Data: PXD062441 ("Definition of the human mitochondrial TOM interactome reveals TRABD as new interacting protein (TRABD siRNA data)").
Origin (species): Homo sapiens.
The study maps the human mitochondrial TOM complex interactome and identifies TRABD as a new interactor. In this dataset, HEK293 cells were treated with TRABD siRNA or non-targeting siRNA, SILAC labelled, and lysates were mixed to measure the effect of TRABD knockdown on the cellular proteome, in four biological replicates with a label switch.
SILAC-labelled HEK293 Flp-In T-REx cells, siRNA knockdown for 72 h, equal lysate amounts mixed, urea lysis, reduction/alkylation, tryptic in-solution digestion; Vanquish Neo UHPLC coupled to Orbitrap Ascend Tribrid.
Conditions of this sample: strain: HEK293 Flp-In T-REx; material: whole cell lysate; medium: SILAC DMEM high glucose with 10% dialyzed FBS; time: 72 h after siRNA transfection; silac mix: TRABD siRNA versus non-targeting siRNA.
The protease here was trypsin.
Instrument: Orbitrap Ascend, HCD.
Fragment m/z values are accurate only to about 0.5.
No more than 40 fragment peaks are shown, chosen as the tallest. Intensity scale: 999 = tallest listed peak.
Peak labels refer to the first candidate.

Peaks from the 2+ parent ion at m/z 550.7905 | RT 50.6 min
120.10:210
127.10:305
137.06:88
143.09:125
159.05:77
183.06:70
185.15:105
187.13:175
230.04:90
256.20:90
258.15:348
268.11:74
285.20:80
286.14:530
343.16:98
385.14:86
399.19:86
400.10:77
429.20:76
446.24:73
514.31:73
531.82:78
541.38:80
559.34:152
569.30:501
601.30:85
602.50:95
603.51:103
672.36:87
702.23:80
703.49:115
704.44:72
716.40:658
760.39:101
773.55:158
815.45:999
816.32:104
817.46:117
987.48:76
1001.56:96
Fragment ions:
- F immonium, 120.10
- W immonium, 159.05
- y1, 185.15
- a2, 258.15
- b2-H2O, 268.11
- y5²⁺, 285.20
- b2 or y2, 286.14
- y3, 343.16
- b3, 385.14
- y7-H2O²⁺, 399.19
- b4-H2O, 514.31
- y5, 569.30
- y6, 716.40
- y7, 815.45
- y7 M+1, 816.32
- y8, 1001.56
Best candidate: VWVFPEGTR[Label:13C(6)15N(4)]
ID confidence: confident, 99%
Next best: n/a
Molecular formula: C46[13C]6H75N9[15N]4O13 | Theoretical neutral mass: 1099.5690 Da | Mass error: -2.3 ppm | Intensity explained: 62% | Protein: 1-acyl-sn-glycerol-3-phosphate acyltransferase alpha (AGPAT1, Q99943) | Position in protein: 173-181 | Neutral mass: 1099.566 Da | Order not fixed by the main ion series: P5-E6, G7-T8